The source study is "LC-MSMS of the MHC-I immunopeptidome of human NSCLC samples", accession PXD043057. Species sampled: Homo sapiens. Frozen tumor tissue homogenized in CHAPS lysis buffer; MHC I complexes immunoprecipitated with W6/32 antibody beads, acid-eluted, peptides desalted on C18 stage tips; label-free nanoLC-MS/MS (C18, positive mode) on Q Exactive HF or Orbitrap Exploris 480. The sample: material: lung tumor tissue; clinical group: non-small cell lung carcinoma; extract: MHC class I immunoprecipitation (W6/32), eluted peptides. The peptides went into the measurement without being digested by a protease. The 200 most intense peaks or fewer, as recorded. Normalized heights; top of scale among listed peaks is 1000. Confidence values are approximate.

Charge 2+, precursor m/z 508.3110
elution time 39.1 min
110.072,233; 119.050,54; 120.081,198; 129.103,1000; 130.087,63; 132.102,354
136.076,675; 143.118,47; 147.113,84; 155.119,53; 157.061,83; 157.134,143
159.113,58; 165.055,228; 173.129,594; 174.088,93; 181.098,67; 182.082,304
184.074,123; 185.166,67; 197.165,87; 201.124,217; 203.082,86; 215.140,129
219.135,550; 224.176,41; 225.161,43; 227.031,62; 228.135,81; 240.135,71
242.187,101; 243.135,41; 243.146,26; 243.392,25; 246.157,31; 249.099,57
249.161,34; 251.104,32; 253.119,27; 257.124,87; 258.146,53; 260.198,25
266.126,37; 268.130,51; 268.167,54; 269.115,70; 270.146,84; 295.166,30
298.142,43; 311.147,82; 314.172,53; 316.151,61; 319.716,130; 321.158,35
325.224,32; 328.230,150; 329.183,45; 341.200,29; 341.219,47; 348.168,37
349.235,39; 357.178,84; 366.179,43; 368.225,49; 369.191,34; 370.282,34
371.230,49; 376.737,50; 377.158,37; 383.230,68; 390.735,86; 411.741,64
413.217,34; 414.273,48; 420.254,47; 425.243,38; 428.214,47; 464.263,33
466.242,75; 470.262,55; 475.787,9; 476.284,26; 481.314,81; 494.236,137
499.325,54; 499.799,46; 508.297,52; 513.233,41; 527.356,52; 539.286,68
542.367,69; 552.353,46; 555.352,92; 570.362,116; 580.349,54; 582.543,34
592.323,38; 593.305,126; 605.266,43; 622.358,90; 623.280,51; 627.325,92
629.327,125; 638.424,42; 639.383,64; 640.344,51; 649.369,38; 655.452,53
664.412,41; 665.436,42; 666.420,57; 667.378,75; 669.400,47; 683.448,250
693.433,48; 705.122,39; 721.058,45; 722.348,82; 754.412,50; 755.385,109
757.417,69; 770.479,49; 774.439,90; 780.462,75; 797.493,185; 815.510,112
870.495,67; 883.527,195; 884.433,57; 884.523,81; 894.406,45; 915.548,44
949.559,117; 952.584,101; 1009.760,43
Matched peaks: 132.102 -> y1, 219.135 -> y2, 774.439 -> y7, 242.187 -> b2, 370.282 -> b3, 499.325 -> b4, 570.362 -> b5, 683.448 -> b6, 797.493 -> b7, 201.124 -> y2-H2O, 316.151 -> y3-NH3, 757.417 -> y7-NH3, 870.495 -> y8-NH3, 224.176 -> b2-H2O, 225.161 -> b2-NH3, 481.314 -> b4-H2O, 552.353 -> b5-H2O, 665.436 -> b6-H2O, 666.420 -> b6-NH3, 780.462 -> b7-NH3, 390.735 -> b7-NH3²⁺, 542.367 -> a5, 655.452 -> a6, 499.799 -> p-NH3²⁺, 314.172 -> int(EAL), 329.183 -> int(KEA), 371.230 -> int(LKE), 428.214 -> int(EALN)
ID: KLKEALNSL (99%)
PTMs: none
Calculated mass: 1014.6073 Da
Precursor mass error: +0.1 ppm
Bonds covered: 7 of 8
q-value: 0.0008
Observed mass: 1014.607 Da